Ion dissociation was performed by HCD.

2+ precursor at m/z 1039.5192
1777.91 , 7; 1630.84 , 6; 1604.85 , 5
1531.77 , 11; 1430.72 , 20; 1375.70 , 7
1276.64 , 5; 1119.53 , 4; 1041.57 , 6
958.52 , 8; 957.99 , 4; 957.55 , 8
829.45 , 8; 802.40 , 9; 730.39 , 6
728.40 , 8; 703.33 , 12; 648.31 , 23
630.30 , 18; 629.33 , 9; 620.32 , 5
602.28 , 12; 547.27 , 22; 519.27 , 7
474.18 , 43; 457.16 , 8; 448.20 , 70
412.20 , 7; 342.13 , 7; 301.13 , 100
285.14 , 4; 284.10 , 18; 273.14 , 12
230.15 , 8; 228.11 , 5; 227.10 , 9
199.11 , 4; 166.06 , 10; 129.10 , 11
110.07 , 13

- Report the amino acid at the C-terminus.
  Asparagine, symbol N.

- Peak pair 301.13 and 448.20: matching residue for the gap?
  gap=147.07; residue=phenylalanine (F); residue mass=147.07

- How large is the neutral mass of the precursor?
  It is 2077.024 Da, since (m/z − 1.00728) × 2 gives that value.

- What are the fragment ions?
  301.13: b2; 448.20: b3; 474.18: y4; 648.31: b5; 547.27: b4; 1430.72: y13; 630.30: b5-H2O; 110.07: Imm-H; 703.33: y6; 602.28: y5; 273.14: a2; 1531.77: y14; 227.10: internal PE; 629.33: internal PLTSMV; 802.40: y7; 230.15: internal TK; 457.16: y4-NH3; 342.13: internal PED; 1777.91: y16; 1375.70: b12; 519.27: a4; 1630.84: y15; 1276.64: b11; 1604.85: b14; 620.32: a5; 1119.53: y10; 285.14: internal HF; 957.99: y17++; 199.11: internal TP

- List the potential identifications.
  1) YHFVTPLTSMVVTKPEDN: 0.99

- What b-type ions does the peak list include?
  b2, b3, b4, b5, b11, b12 and b14.

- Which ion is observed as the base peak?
  The peak at m/z 301.13 is assigned to b2, which represents the first 2 residues (YH), charge 1+.